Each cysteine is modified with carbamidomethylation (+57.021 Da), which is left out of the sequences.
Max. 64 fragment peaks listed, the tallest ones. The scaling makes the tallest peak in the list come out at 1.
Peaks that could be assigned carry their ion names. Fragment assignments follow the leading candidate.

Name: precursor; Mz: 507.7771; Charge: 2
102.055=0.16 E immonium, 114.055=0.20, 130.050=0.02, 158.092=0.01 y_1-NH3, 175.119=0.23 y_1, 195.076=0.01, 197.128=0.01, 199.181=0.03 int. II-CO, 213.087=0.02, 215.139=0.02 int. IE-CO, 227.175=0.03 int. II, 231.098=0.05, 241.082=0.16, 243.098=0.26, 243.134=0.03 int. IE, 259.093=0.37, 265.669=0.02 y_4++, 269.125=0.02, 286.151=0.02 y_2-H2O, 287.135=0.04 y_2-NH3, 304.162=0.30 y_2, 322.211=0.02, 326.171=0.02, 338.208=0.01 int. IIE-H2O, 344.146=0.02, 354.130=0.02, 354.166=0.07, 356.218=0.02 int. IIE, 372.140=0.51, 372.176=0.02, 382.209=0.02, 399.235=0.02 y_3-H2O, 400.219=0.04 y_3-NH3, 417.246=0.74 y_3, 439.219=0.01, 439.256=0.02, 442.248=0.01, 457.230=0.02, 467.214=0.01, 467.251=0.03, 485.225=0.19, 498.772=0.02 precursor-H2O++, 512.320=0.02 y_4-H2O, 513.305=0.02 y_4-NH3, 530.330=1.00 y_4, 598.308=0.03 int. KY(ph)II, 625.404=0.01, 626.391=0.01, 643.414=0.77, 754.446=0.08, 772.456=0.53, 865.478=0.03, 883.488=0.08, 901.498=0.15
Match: IKY(ph)IIER
Chance of being right: 99%
Next best: none
Modified residues: phosphorylation on Y3; Precursor mass error: +8.4 ppm; Intensity explained: 42%; Bonds covered: 4 of 6; Order not fixed by the main ion series: I1-Y3

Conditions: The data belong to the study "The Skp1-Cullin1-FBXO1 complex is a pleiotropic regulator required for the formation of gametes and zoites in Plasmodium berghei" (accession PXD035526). The sample originates from Plasmodium berghei anka. Conditions of this sample: strain: ANKA; extract: anti-HA co-immunoprecipitation.